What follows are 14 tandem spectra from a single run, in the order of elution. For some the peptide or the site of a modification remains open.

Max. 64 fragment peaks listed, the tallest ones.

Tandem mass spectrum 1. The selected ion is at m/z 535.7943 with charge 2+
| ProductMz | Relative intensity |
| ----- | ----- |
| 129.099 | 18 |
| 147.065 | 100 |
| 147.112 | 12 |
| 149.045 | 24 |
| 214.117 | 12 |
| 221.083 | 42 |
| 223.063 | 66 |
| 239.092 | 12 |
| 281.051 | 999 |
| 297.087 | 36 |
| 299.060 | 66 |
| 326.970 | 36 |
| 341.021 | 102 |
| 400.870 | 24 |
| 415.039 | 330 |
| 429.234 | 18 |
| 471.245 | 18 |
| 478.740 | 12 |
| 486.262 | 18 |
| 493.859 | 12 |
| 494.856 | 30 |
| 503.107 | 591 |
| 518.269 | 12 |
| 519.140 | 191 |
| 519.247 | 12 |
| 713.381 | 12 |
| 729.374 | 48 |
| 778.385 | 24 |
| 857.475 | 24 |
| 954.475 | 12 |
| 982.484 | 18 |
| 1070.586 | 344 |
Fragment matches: {"147.112": "y1 +K", "729.374": "y6", "857.475": "y7 +K", "429.234": "y7(2+)", "486.262": "y8(2+) +N", "214.117": "b2 +VN", "713.381": "b6", "954.475": "y8-NH3", "1070.586": "prec"}
Proposed peptides:
- VNKELENPK: very likely, 90%

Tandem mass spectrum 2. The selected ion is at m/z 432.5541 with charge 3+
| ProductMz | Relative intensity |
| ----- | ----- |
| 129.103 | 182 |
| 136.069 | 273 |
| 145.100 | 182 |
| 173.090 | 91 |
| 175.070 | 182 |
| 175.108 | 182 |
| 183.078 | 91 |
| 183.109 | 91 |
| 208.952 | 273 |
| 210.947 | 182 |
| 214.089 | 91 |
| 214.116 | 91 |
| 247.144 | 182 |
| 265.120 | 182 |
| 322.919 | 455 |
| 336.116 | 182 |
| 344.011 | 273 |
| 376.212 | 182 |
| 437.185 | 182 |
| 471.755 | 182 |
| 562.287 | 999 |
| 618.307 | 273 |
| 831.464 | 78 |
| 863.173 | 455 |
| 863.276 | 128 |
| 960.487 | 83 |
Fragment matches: {"831.464": "y7", "960.487": "y8 +E", "562.287": "y9(2+) +Y", "173.090": "b2 +TA", "129.103": "y1-H2O", "471.755": "y8-H2O(2+)", "145.100": "a2"}
Proposed peptides:
- TAYEAEENLKK: very likely, 90%

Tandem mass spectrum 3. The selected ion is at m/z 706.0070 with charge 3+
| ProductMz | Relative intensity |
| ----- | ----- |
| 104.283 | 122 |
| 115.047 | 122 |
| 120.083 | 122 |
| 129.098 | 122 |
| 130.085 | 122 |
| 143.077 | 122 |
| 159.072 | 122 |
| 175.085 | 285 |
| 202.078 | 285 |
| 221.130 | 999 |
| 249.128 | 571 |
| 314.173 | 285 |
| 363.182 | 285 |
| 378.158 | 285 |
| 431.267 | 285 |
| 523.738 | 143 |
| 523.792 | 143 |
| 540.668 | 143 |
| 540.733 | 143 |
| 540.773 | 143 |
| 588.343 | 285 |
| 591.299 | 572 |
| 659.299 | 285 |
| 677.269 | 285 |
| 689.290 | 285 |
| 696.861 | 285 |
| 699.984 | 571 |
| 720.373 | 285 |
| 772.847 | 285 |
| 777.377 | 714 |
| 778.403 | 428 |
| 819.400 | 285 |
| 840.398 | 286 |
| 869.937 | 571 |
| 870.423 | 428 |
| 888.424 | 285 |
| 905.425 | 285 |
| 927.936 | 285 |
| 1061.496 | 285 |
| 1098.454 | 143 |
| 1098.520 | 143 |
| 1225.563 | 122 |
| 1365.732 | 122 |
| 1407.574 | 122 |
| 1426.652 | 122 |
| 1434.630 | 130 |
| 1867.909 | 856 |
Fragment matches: {"777.377": "y7", "819.400": "y14(2+)", "869.937": "y15(2+) +T", "1867.909": "y16 +E", "249.128": "b2 +TF", "1426.652": "b12", "927.936": "b16(2+)", "888.424": "y8-NH3", "540.733": "b9-H2O(2+)", "221.130": "a2", "120.083": "immonium F"}
Proposed peptides:
- TFETNYRDALQSVNNTSR: very likely, 90%

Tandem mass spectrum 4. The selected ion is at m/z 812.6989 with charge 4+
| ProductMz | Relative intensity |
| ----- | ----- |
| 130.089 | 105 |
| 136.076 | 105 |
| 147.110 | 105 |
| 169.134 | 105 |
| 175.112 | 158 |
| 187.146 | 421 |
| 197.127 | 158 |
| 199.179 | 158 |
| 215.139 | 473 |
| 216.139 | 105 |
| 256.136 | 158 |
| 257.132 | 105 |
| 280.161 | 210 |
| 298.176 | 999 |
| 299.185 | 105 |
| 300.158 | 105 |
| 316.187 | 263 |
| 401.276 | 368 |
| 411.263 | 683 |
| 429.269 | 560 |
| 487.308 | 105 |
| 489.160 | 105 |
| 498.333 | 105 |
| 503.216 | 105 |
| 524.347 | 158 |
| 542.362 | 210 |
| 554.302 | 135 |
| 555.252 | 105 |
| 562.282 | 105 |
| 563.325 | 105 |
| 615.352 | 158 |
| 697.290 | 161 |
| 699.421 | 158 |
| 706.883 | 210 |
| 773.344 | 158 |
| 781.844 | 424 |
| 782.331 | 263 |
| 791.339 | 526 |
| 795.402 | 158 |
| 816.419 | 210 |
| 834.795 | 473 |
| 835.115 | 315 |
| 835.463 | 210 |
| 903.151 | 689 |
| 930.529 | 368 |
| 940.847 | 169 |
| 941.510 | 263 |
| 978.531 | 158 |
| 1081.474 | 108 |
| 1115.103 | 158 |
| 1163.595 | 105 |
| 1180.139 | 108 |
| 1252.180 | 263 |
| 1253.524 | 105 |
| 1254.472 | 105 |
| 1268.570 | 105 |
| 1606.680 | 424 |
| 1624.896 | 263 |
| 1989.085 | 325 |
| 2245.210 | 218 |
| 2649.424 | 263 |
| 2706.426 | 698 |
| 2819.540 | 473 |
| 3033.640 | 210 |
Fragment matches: {"147.110": "y1 +K", "930.529": "y8", "1989.085": "y19", "2245.210": "y21 +QQ", "834.795": "y24(3+) +GSL", "2649.424": "y25 +F", "2706.426": "y26 +G", "2819.540": "y27 +I", "3033.640": "y29 +TI", "215.139": "b2 +LT", "316.187": "b3 +T", "429.269": "b4 +I", "542.362": "b5 +I", "835.463": "b25(3+)", "197.127": "b2-H2O", "298.176": "b3-H2O", "411.263": "b4-H2O", "524.347": "b5-H2O", "187.146": "a2", "401.276": "a4"}
Proposed peptides:
- LTTIIGFGSLQQGTHSVHGAALKADDIKQLK: very likely, 90%

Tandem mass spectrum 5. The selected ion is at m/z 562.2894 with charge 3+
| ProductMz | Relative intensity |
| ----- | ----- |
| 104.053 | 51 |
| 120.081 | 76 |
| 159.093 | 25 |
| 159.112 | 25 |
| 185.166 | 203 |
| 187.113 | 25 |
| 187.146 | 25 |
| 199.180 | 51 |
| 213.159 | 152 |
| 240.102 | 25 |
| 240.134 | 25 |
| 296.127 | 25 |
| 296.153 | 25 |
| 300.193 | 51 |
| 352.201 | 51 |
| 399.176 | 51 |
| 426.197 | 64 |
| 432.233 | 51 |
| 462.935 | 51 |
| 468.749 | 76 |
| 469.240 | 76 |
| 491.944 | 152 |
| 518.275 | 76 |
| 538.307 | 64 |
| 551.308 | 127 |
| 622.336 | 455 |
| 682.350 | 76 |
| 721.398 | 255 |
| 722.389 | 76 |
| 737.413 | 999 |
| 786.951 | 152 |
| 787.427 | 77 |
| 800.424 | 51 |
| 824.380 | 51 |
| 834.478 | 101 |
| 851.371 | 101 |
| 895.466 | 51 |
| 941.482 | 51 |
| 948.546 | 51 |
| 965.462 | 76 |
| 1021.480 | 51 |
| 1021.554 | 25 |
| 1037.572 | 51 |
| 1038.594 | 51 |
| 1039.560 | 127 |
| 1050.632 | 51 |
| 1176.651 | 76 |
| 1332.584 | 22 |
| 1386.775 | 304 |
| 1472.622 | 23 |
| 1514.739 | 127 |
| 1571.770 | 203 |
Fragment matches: {"622.336": "y5", "721.398": "y6 +V", "834.478": "y7 +I", "1514.739": "y12", "1571.770": "y13 +G", "851.371": "b7", "426.197": "b7(2+)", "352.201": "y6-H2O(2+)", "120.081": "immonium F", "159.093": "immonium W"}
Proposed peptides:
- LGWDQHNIVAFQTR: very likely, 90%

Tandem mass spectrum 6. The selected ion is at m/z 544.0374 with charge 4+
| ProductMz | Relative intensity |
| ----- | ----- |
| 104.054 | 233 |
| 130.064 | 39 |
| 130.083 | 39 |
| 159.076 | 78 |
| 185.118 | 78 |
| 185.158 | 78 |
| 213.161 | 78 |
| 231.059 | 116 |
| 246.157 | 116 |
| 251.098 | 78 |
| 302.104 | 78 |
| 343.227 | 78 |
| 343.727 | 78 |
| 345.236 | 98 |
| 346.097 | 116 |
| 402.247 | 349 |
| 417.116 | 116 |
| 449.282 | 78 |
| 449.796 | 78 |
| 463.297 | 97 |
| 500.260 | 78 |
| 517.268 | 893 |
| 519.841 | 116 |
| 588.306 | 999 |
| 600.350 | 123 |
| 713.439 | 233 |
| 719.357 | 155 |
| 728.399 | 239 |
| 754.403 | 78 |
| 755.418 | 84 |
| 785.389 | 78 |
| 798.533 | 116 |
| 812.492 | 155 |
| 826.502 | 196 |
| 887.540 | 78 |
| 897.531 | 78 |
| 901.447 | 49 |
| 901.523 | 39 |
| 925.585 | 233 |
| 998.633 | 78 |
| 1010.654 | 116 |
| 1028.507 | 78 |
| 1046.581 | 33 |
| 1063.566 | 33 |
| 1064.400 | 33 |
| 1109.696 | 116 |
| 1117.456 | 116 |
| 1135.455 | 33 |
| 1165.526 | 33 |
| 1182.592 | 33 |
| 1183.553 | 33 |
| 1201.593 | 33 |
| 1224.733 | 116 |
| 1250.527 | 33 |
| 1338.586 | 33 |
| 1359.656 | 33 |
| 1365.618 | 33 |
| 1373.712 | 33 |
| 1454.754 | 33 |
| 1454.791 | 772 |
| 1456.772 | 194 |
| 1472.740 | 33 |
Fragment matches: {"246.157": "y2 +AR", "402.247": "y4 +GV", "517.268": "y5 +D", "588.306": "y6 +A", "719.357": "y7 +M", "1135.455": "y11", "600.350": "b5", "713.439": "b6 +L", "826.502": "b7 +I", "925.585": "b8 +V", "463.297": "b8(2+)", "519.841": "b9(2+) +L", "1109.696": "b10 +A", "1224.733": "b11 +D", "1454.791": "b13 +DD", "1117.456": "y11-H2O", "213.161": "internal-VL", "104.054": "immonium M"}
Proposed peptides:
- RKDTVLIVLADDDMADGVAR: near certain, 99%

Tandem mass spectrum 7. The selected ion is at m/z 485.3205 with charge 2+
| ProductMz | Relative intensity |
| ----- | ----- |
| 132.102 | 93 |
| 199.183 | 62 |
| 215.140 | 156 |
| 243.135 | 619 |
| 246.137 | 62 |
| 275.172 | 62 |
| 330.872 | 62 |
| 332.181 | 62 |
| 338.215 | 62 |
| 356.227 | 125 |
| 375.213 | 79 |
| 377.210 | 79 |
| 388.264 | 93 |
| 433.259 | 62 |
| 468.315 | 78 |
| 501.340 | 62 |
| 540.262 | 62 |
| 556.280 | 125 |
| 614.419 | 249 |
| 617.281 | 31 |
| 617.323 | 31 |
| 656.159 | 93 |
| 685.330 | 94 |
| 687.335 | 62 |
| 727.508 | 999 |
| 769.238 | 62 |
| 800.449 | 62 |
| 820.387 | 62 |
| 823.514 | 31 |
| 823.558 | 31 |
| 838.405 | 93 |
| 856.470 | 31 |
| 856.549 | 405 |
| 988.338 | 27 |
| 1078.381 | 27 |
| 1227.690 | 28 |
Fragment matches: {"275.172": "y2 +QK", "501.340": "y4 +LI", "614.419": "y5 +L", "727.508": "y6 +L", "856.549": "y7 +E", "243.135": "b2 +IE", "215.140": "a2", "468.315": "internal-LLIQ"}
Proposed peptides:
- IELLLIQK: near certain, 99%

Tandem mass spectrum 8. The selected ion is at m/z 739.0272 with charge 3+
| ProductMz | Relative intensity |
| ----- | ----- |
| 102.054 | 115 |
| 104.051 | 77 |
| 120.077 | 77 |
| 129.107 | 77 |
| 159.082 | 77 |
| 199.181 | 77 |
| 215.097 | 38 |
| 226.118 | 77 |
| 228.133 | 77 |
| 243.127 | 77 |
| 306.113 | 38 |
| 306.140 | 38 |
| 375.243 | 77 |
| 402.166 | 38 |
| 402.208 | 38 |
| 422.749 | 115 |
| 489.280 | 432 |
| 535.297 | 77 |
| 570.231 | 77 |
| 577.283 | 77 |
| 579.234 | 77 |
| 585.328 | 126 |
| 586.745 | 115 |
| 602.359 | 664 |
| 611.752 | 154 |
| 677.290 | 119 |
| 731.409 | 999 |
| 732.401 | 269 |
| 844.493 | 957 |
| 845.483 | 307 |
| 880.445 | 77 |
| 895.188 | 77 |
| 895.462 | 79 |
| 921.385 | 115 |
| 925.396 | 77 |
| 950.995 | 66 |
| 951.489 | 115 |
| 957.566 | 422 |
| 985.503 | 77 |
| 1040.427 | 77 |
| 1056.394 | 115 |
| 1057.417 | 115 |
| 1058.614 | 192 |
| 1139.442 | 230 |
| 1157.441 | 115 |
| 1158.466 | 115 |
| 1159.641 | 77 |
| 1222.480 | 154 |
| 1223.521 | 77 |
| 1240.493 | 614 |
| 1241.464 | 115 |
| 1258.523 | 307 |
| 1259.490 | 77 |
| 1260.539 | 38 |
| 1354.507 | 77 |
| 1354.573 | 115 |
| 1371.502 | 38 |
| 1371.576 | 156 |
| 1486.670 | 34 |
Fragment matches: {"489.280": "y4", "602.359": "y5 +I", "731.409": "y6 +E", "844.493": "y7 +L", "422.749": "y7(2+)", "957.566": "y8 +L", "1058.614": "y9 +T", "1056.394": "b9", "1157.441": "b10 +T", "579.234": "b10(2+)", "1258.523": "b11 +T", "1371.576": "b12 +L", "585.328": "y5-NH3", "1139.442": "b10-H2O", "570.231": "b10-H2O(2+)", "1240.493": "b11-H2O", "1241.464": "b11-NH3", "1354.573": "b12-NH3", "677.290": "b12-H2O(2+)", "228.133": "internal-IN", "102.054": "immonium E", "104.051": "immonium M"}
Proposed peptides:
- SMENNHDIDTTLLEINSLR: very likely, 90%

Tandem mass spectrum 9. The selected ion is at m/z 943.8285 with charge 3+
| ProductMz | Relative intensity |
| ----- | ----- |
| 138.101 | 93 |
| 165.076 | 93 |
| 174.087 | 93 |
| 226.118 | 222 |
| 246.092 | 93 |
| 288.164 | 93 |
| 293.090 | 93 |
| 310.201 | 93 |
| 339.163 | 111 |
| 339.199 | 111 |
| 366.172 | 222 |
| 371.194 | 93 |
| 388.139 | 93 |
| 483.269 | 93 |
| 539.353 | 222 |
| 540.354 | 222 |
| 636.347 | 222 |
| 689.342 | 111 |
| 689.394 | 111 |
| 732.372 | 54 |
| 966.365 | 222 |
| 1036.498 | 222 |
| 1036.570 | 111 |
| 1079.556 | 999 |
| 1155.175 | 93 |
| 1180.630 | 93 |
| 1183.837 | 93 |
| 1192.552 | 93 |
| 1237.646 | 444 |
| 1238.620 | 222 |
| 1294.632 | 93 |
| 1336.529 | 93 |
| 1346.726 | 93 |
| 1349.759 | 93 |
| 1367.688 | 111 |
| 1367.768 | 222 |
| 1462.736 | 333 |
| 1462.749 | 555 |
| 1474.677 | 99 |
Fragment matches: {"636.347": "y5", "1079.556": "y9", "1180.630": "y10 +T", "1237.646": "y11 +G", "1462.749": "y13 +PQ", "339.163": "b3-NH3"}
Proposed peptides:
- QINDMLNKPVLTPQGTPQFANSLFR: toss-up, 60%

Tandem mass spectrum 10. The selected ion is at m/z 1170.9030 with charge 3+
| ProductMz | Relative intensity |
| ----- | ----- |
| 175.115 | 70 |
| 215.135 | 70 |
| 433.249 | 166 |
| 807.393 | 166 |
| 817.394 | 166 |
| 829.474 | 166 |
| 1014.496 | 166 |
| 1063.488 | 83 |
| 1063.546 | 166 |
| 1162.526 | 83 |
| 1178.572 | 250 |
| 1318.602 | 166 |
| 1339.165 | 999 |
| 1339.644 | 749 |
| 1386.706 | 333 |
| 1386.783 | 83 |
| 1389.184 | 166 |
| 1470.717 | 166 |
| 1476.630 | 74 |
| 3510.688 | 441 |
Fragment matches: {"829.474": "y7", "1386.706": "y12", "1178.572": "y20(2+)", "1339.165": "y23(2+) +PHS", "3510.688": "prec"}
Proposed peptides:
- GASDAGLYVPHSPNRFPGWDIEGEELDAELLR: toss-up, 60%

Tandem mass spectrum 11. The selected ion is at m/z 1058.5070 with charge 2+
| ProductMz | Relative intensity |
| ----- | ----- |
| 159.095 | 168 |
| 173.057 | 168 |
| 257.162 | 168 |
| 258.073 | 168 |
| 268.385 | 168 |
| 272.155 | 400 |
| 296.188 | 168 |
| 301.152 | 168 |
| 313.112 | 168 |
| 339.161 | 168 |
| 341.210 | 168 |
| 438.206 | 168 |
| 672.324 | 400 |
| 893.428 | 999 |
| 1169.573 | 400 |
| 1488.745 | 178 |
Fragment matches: {"893.428": "y9", "1169.573": "y11 +LY", "173.057": "b2 +DG", "672.324": "b7"}
Proposed peptides:
- DGDGTLIQFLYGGDSIDTTK: toss-up, 60%

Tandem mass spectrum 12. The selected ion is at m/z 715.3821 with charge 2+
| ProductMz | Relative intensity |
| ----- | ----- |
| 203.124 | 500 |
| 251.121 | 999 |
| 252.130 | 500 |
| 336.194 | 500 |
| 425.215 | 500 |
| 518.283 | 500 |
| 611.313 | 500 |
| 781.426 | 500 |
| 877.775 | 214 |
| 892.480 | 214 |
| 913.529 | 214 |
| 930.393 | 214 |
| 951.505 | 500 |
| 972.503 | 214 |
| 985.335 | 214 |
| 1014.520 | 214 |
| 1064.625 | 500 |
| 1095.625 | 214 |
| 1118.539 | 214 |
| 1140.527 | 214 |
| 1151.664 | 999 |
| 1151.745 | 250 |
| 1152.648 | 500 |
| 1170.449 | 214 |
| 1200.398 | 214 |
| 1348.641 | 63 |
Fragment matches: {"611.313": "y5", "781.426": "y7 +GL", "1064.625": "y10 +LGL", "1151.664": "y11 +S", "251.121": "a2"}
Proposed peptides:
- FMSLGLGLLYMGK: very likely, 90%

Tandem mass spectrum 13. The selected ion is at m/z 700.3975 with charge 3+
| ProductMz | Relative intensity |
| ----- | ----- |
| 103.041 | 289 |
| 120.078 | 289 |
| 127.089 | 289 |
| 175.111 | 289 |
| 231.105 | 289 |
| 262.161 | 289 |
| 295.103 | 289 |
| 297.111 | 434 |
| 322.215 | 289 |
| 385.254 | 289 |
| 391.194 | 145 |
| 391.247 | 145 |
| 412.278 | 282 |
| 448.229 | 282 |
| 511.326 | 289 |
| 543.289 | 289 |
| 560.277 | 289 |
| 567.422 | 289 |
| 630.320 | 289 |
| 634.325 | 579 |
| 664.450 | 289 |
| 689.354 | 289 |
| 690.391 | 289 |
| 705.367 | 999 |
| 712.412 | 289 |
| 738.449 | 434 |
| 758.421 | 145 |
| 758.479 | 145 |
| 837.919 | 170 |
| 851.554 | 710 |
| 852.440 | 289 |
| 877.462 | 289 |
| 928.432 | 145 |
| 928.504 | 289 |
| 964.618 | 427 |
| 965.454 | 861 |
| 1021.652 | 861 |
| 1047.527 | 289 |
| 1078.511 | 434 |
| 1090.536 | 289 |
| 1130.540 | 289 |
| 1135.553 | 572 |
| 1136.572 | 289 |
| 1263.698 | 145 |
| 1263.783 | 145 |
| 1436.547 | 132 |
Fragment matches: {"448.229": "y3 +WSR", "634.325": "y5 +SV", "705.367": "y6 +A", "965.454": "y8 +EM", "1135.553": "y10 +GL", "738.449": "b8", "851.554": "b9 +I", "964.618": "b10 +I", "1021.652": "b11 +G", "511.326": "b11(2+)", "1263.783": "b13 +LE", "127.089": "b2-NH3(2+)"}
Proposed peptides:
- RLAIIGGGIIGLEMASVWSR: very likely, 90%

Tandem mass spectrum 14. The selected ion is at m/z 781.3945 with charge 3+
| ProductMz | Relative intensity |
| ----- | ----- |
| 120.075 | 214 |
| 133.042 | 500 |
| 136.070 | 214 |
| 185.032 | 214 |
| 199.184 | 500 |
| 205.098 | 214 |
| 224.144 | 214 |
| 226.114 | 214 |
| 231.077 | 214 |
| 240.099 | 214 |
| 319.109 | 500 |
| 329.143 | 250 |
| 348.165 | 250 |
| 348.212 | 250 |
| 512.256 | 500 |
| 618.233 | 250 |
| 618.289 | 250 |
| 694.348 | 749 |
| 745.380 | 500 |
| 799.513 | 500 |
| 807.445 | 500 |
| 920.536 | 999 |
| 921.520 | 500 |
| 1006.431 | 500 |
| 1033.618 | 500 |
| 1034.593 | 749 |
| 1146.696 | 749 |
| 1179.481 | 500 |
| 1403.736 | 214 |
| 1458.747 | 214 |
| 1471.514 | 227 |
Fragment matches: {"694.348": "y6", "807.445": "y7 +L", "920.536": "y8 +L", "1033.618": "y9 +I", "1146.696": "y10 +L", "1179.481": "b11-NH3"}
Proposed peptides:
- FLDTSGSDNC[+57.0215]VLILLNQSFAK: very likely, 90%

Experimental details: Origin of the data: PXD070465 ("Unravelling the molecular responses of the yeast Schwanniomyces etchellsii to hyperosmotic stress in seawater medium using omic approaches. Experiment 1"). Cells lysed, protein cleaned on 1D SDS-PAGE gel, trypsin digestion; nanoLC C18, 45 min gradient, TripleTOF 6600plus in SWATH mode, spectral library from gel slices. Sample conditions: organism: Schwanniomyces etchellsii; strain: CECT 11406; material: yeast cells. Enzyme used for proteolysis: trypsin. Which instrument? TripleTOF 6600+.